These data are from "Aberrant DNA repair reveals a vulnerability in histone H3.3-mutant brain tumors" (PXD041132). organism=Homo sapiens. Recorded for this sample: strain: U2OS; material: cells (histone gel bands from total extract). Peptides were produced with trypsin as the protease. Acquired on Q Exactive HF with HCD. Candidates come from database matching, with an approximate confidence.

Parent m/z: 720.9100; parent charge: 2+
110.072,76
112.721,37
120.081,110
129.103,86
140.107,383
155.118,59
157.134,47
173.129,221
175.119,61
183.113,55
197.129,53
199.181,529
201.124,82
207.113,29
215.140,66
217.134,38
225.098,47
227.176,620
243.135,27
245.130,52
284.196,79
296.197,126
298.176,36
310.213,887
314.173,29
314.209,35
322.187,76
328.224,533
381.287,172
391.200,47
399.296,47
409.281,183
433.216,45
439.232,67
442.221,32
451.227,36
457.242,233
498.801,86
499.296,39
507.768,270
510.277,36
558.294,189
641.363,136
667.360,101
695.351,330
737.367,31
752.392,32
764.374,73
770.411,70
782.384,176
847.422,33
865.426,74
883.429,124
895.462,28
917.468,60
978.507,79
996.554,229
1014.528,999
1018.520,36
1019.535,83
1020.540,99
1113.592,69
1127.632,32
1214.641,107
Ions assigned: 457.242 is y4 | 641.363 is y5 +K[Propionyl] | 770.411 is y6 +E | 917.468 is y7 +F | 1014.528 is y8 +P | 507.768 is y8++ | 1113.592 is y9 +V | 1214.641 is y10 +T | 227.176 is b2 +LL | 328.224 is b3 +T | 215.140 is y2-H2O | 439.232 is y4-H2O | 752.392 is y6-H2O | 310.213 is b3-H2O | 409.281 is b4-H2O | 199.181 is a2 | 173.129 is internal TV-CO | 183.113 is internal TV-H2O | 197.129 is internal VP | 201.124 is internal TV | 217.134 is internal PF-CO | 225.098 is internal HS | 245.130 is internal PF | 296.197 is internal LTV-H2O | 298.176 is internal TVP | 314.173 is internal EK[Propionyl] | 314.209 is internal LTV | 322.187 is internal K[Propionyl]H | 558.294 is internal PFEK[Propionyl] | 695.351 is internal PFEK[Propionyl]H | 782.384 is internal PFEK[Propionyl]HS | 110.072 is H immonium | 120.081 is F immonium
Interpretation: LLTVPFEK[Propionyl]HSTL 90%
Theoretical neutral mass: 1439.8024 Da; Share of listed intensity explained: 74%; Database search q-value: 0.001; Taxon: Homo sapiens; Precursor neutral mass: 1439.805 Da